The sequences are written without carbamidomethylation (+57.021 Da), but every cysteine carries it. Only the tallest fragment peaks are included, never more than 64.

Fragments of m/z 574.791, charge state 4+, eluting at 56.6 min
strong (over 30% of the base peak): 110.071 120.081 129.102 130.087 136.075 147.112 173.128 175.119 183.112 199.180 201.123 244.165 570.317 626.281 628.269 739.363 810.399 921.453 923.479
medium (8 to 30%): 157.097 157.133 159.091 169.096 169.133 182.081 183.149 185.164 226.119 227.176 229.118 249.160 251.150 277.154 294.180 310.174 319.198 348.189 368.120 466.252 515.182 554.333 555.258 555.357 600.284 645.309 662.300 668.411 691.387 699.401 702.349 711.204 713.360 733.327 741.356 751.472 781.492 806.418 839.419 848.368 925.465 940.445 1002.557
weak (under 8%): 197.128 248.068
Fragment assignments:
y6: 739.363
imm H: 110.071
y7: 810.399
y8: 923.479
y5: 626.281
y1: 175.119
a2: 201.123
imm W: 159.091
b2: 229.118
internal PNNAHQ: 662.300
y4: 466.252
ID: LDPNNAHQWPTVIALCGPHR
Est. probability: 90%
Modifications: only the fixed ones; Formula: C101H154N32O28S; Organism: Apis mellifera; Order not shown by the fragments: L1-D2, P3-V12, G17-H19

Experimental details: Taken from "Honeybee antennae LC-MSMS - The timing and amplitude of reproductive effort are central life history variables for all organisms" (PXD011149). The sample derives from Apis mellifera. Protein cleavage by trypsin. Mass spectrometer used: Q Exactive.